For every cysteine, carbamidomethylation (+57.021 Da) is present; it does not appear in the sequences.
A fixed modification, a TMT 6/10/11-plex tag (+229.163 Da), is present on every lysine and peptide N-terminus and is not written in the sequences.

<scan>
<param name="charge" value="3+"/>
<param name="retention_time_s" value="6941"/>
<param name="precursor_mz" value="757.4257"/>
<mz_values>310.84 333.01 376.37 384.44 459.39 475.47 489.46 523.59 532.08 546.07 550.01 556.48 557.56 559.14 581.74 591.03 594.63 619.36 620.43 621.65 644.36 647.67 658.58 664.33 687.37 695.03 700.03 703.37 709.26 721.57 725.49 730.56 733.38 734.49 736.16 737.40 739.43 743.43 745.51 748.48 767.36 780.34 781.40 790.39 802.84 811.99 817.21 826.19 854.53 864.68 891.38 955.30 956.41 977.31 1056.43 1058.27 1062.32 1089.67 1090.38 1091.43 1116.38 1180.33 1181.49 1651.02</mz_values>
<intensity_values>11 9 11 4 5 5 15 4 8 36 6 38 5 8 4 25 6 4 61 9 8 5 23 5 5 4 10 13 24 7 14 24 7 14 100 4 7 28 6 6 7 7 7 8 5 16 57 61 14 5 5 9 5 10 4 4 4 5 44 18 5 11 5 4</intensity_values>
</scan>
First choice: YRDTVLLPQTSFPM[+15.9949]K
Confidence: very high
Mods: oxidation on M14; Chemical formula: C98[13C]8H170N22[15N]2O28S; Precursor mass error: +0.3 ppm; Share of listed intensity explained: 55%; Bonds covered: 8 of 14; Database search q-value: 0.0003; Precursor neutral mass: 2269.255 Da
Peak assignments: b12++ = 826.19; y3 = 620.43; b12-H2O++ or b12-NH3++ = 817.21; b7 = 1090.38; b7++ = 546.07; b11-H2O++ = 743.43; y8++ = 591.03; b10++ = 709.26; b9++ = 658.58; b7 isotope = 1091.43; b6++ = 489.46; y5 = 854.53; y3++ = 310.84; y8 = 1180.33; y1 = 376.37; b6 = 977.31; y6 = 955.30; b3++ = 333.01; b2-NH3 = 532.08; y4 = 767.36; y8 isotope = 1181.49; y6 isotope = 956.41; b3 = 664.33; y8-H2O++ = 581.74

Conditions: The sample was obtained from Homo sapiens. Sample conditions: run type: fraction series; material: hiPSC-derived pancreatic endocrine cells and adult pancreatic islets (mixed in TMT pool); extract: basic pH reversed-phase peptide fraction. The proteins underwent trypsin digestion. Fragment spectra were generated by CID and measured on Orbitrap Fusion. Low-resolution MS/MS; allow 0.5 m/z on fragment masses.